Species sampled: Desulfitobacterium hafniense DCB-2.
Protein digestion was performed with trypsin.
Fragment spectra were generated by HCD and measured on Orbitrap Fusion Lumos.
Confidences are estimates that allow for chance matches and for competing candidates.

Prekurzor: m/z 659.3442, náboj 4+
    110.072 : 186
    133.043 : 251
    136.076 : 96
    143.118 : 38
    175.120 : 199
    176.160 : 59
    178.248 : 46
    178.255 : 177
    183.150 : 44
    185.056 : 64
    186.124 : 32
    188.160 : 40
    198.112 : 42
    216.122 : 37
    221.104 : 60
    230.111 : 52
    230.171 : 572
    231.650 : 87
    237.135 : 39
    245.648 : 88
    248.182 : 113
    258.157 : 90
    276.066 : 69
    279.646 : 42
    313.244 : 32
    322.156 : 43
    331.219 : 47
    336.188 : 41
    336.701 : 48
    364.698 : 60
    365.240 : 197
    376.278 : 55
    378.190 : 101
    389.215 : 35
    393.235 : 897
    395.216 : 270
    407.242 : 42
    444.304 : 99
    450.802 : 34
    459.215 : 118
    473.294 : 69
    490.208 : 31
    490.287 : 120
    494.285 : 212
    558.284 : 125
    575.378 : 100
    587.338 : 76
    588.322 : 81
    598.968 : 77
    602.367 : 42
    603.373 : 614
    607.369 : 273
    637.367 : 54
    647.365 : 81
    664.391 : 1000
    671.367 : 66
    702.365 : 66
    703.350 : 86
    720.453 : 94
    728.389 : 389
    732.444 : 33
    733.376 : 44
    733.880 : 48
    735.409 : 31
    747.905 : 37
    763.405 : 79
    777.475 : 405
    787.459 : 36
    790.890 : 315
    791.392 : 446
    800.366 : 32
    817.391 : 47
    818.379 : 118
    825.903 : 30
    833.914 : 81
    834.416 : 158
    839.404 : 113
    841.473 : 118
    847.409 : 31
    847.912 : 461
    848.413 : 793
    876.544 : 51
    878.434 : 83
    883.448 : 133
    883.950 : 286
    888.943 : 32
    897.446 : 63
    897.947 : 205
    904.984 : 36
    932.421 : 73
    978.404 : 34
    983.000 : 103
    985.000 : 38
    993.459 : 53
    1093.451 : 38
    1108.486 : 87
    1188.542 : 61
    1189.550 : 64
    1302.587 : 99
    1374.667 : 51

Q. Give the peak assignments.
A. 175.120 y1 +R, 322.156 y2 +M[Oxidation], 459.215 y3 +H, 230.111 y3(2+), 558.284 y4 +V, 279.646 y4(2+), 671.367 y5 +L, 336.188 y5(2+), 728.389 y6 +G, 364.698 y6(2+), 841.473 y7 +I, 393.235 b1 +[TMT6plex]-Y, 490.287 b2 +P, 603.373 b3 +L, 763.405 b4 +C[Carbamidomethyl], 878.434 b5 +D, 993.459 b6 +D, 1108.486 b7 +D, 733.376 b8(2+) +K[TMT6plex], 790.890 b9(2+) +D, 847.912 b10(2+) +N, 897.446 b11(2+) +V, 258.157 y2-CH4SO, 395.216 y3-CH4SO, 198.112 y3-CH4SO(2+), 494.285 y4-CH4SO, 607.369 y5-CH4SO, 664.391 y6-CH4SO, 777.475 y7-CH4SO, 876.544 y8-CH4SO, 839.404 b10-NH3(2+), 365.240 a1, 575.378 a3, 735.409 a4, 407.242 internal-GLVH, 587.338 internal-K[TMT6plex]DN, 588.322 internal-DDK[TMT6plex], 702.365 internal-DK[TMT6plex]DN, 703.350 internal-DDDK[TMT6plex], 110.072 immonium H, 133.043 immonium C(cam), 136.076 immonium Y, 230.171 tag ion, 733.880 b8(2+) 13C, 791.392 b9(2+) 13C, 848.413 b10(2+) 13C

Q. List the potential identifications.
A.
1) [TMT6plex]-YPLC[Carbamidomethyl]DDDK[TMT6plex]DNVIGLVHM[Oxidation]R (secure, 99%)

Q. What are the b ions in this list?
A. b1, b2, b3, b4, b5, b6, b7, b8, b9, b10 and b11.

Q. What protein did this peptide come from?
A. Uncharacterized protein (Dhaf_3277, B8G2E5), residues 242 to 259.

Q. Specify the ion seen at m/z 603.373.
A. m/z 603.373 represents b3, namely the first 3 residues (YPL), charge 1+.

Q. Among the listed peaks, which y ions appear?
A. y1, y2, y3, y4, y5, y6 and y7.